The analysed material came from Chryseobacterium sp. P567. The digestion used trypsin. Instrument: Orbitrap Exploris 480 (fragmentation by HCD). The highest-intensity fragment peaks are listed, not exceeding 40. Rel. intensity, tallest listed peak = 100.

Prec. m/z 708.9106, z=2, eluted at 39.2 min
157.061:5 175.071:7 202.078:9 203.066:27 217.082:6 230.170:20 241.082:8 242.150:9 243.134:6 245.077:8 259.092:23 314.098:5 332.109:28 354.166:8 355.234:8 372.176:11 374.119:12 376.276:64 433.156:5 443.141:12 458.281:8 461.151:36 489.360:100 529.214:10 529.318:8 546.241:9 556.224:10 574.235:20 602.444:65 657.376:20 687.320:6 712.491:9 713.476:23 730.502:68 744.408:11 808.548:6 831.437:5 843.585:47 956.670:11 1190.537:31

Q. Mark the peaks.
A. {"175.07": "a2", "203.07": "b2", "217.08": "int(DE-28)", "230.17": "cleaved tag", "241.08": "int(EE-18)", "242.15": "int(LQ)", "243.13": "int(EL)", "245.08": "int(DE)", "259.09": "int(EE)", "314.10": "b3-18", "332.11": "b3", "354.17": "int(EEL-18)", "355.23": "int(LLQ)", "372.18": "int(EEL)", "374.12": "int(DEE)", "376.28": "y1", "433.16": "a4", "443.14": "b4-18", "461.15": "b4", "489.36": "y2", "546.24": "a5", "556.22": "b5-18", "574.24": "b5", "602.44": "y3", "687.32": "b6", "712.49": "y4-18", "713.48": "y4-17", "730.50": "y4", "843.59": "y5", "956.67": "y6"}

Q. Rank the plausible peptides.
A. SDEELLQILK(+229.16)
Probability correct: 99%
Not ruled out: nothing close